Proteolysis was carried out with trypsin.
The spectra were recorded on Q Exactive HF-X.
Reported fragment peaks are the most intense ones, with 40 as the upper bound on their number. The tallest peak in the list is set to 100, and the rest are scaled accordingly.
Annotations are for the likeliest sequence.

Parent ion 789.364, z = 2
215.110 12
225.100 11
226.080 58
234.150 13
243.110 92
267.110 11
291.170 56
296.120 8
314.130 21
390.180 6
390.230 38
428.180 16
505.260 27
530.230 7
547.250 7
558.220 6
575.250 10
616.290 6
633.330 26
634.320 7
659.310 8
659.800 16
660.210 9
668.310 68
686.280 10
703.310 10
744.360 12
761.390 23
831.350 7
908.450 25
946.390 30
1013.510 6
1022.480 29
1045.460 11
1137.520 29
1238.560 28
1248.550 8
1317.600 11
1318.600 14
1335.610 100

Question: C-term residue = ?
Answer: Lysine, written K.

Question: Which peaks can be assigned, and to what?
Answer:
y3: 291.170
y4: 390.230
y5: 505.260
y6: 633.330
y7: 761.390
y8: 908.450
y9: 1022.480
y10: 1137.520
y11: 1238.560
y12: 1335.610
y12++: 668.310
b3: 243.110
y6-NH3: 616.290
y7-NH3: 744.360
y12-H2O: 1317.600
y12-NH3: 1318.600
y12-H2O++: 659.310
y12-NH3++: 659.800
b3-H2O: 225.100
b3-NH3: 226.080
a3: 215.110
int(NFQ): 390.180
int(PTDN): 428.180
int(PTDNF): 575.250

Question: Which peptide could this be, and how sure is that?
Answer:
#1 NGAPTDNFQQDVGSK (prob. 99%)

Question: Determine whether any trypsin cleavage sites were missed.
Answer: No missed cleavages.

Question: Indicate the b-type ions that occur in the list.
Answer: b3.